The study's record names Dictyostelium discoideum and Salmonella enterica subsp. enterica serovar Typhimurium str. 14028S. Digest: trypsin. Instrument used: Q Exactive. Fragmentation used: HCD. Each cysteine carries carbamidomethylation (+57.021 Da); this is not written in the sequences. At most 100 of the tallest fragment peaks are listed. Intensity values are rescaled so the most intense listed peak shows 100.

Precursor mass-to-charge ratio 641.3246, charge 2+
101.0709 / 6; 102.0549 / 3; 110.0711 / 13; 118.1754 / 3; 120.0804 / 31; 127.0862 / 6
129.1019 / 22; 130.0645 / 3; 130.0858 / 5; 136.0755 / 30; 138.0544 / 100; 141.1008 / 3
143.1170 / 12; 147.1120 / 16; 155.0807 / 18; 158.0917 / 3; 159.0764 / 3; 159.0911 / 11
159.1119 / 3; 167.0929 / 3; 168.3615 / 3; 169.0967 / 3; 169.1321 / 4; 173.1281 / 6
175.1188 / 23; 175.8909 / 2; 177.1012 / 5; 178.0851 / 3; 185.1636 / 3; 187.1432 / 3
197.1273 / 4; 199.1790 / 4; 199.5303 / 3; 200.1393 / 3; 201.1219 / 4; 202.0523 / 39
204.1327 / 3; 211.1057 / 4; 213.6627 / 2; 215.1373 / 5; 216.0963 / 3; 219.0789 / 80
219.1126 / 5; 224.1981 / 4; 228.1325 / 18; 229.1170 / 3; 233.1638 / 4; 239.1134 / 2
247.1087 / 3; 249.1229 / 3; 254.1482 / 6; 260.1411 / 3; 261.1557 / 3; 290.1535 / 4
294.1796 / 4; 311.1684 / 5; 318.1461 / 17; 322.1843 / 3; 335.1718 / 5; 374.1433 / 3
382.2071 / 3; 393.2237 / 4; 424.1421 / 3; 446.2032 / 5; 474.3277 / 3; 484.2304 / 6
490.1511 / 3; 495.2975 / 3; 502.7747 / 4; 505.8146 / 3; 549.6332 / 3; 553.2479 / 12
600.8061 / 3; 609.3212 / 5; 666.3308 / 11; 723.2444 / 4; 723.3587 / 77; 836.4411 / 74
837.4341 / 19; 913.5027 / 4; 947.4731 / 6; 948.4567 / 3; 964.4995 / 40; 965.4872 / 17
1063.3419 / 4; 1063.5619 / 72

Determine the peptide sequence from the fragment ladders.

Precursor at m/z 641.3246 and 2+, hence neutral mass 1280.635 Da.

y series, C-terminal residue first, counted from water plus a proton (19.018):
y1 175.1188: +156.1010 = R
y2 322.1843: +147.0655 = F
y3 393.2237: +71.0394 = A
y4 553.2479: +160.0242 = C(+57.02)
y5 666.3308: +113.0829 = L/I
y6 723.3587: +57.0279 = G
y7 836.4411: +113.0824 = L/I
y8 964.4995: +128.0584 = Q
y9 1063.5619: +99.0624 = V
Whole peptide (MH+) minus the last y ion: 218.08 = possibly A + M(+15.99), or M + S (order not shown)

b series, reading in from the N-terminus, initial value a proton (1.007):
b2 219.0789: +218.0716 = possibly A + M(+15.99), or M + S (order not shown)
b3 318.1461: +99.0672 = V
b4 446.2032: +128.0571 = Q

That gives <218.0716>VQLGLCAFR; these steps do not settle the rest. Each L may be isoleucine.

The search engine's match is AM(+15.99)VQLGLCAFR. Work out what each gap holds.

218.0716 = AM(+15.99) (calculated 218.073)
The peptide's calculated mass is 1280.637 Da.

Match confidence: secure
Labelled peaks: {"Q immonium": 101.0709, "F immonium": 120.0804, "b(2)-CH4SO": 155.0807, "y(1)-NH3": 158.0917, "y(1)": 175.1188, "internal-VQ-CO": 200.1393, "b(2)": 219.0789, "internal-AF": 219.1126, "internal-VQ": 228.1325, "internal-M(+15.99)V": 247.1087, "b(3)-CH4SO": 254.1482, "a(3)": 290.1535, "b(3)": 318.1461, "y(2)": 322.1843, "b(4)-CH4SO": 382.2071, "y(3)": 393.2237, "b(4)": 446.2032, "y(4)": 553.2479, "p-CH4SO++": 609.3212, "y(5)": 666.3308, "y(6)": 723.3587, "y(7)": 836.4411, "y(8)-NH3": 947.4731, "y(8)": 964.4995, "y(9)": 1063.5619}